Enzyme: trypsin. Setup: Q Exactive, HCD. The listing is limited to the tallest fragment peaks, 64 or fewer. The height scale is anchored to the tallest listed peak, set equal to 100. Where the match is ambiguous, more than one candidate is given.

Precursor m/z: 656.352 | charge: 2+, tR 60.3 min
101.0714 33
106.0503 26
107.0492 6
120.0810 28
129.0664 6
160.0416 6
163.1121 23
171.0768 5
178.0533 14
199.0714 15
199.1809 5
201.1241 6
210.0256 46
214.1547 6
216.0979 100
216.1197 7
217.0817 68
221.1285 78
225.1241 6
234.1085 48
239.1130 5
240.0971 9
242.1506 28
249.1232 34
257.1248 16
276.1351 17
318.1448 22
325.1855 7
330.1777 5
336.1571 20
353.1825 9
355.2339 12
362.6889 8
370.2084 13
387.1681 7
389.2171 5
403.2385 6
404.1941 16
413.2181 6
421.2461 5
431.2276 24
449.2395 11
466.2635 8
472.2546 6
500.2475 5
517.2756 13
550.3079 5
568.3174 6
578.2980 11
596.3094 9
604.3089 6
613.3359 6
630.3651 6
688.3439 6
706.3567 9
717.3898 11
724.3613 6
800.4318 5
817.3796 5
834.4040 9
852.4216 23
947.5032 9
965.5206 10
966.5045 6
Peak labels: 106.0503 -> y1 +S; 234.1085 -> y2 +Q; 249.1232 -> b2 +TF; 336.1571 -> b3 +S; 449.2395 -> b4 +L; 596.3094 -> b5 +F; 724.3613 -> b6 +Q; 852.4216 -> b7 +Q; 965.5206 -> b8 +L; 216.0979 -> y2-H2O; 217.0817 -> y2-NH3; 318.1448 -> b3-H2O; 431.2276 -> b4-H2O; 578.2980 -> b5-H2O; 706.3567 -> b6-H2O; 834.4040 -> b7-H2O; 947.5032 -> b8-H2O; 221.1285 -> a2; 421.2461 -> a4; 201.1241 -> int SL; 214.1547 -> int QL-CO; 242.1506 -> int QL; 257.1248 -> int QQ; 276.1351 -> int FQ; 355.2339 -> int QLI; 370.2084 -> int QQL; 389.2171 -> int LFQ; 404.1941 -> int FQQ; 517.2756 -> int LFQQ; 101.0714 -> immonium Q; 120.0810 -> immonium F
Call: TFSLFQQLIQS - 0.99
Modified residues: none | Share of listed intensity explained: 72% | Backbone bonds with an ion: 9 of 10 | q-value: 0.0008 | Source protein: Signal transducer and activator of transcription 1-alpha/beta (STAT1, P42224) | Residues: 305-315 | Taxon: Homo sapiens